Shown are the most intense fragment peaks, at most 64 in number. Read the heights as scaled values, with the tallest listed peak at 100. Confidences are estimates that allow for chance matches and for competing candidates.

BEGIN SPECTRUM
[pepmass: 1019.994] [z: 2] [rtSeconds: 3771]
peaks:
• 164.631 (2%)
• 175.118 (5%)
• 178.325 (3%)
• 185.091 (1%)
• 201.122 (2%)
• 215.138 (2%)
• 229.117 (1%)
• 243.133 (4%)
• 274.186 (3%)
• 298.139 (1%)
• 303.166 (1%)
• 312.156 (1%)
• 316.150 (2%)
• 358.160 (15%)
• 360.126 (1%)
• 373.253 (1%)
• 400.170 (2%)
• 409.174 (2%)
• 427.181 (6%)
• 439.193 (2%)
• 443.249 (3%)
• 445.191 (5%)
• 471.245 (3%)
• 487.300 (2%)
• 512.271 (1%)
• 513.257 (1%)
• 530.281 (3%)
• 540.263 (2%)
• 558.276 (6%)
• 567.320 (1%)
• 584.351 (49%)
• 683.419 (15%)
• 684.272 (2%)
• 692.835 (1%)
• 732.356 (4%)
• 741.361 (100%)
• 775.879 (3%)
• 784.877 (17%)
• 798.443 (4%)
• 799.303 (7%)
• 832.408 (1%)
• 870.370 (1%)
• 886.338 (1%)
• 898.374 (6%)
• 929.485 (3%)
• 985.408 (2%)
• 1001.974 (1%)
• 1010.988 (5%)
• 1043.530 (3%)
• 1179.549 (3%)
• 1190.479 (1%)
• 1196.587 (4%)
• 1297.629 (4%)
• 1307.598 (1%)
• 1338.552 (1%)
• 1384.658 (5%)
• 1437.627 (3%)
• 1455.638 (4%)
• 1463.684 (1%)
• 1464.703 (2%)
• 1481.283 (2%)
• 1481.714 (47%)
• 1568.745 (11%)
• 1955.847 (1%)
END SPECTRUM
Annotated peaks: 175.118 y1 | 274.186 y2 | 373.253 y3 | 487.300 y4 | 584.351 y5 | 683.419 y6 | 798.443 y7 | 1196.587 y10 | 1297.629 y11 | 1384.658 y12 | 692.835 y12 2+ | 1481.714 y13 | 741.361 y13 2+ | 1568.745 y14 | 784.877 y14 2+ | 243.133 b2 | 358.160 b3 | 471.245 b4 | 558.276 b5 | 1455.638 b13 | 567.320 y5-NH3 | 1179.549 y10-NH3 | 732.356 y13-H2O 2+ | 775.879 y14-H2O 2+ | 832.408 y15-H2O 2+ | 540.263 b5-H2O | 1338.552 b12-H2O | 1437.627 b13-H2O | 215.138 a2 | 443.249 a4 | 530.281 a5 | 1010.988 precursor-H2O 2+ | 185.091 int SP | 201.122 int LS | 229.117 int DL | 298.139 int DLS-H2O | 312.156 int DVP | 316.150 int DLS | 445.191 int EDLS | 684.272 int PSTHNM(ox)
Best match: LEDLSPSTHNM(ox)DVPNVVR
Reliability: moderate
Runners-up: LEDLSPSTH(ox)NMDVPNVVR (very weak)
Positional isomers that this scan does not fully resolve.
Observed mass: 2037.973 Da

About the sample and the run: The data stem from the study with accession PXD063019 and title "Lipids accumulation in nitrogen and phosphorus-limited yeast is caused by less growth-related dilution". Species listed for the study: Yarrowia lipolytica and Rhodotorula toruloides. Sample conditions: strain: IFO0880; material: cells; method: label-free data-dependent acquisition, Orbitrap Fusion Lumos. Digested with trypsin. Dissociation method: HCD.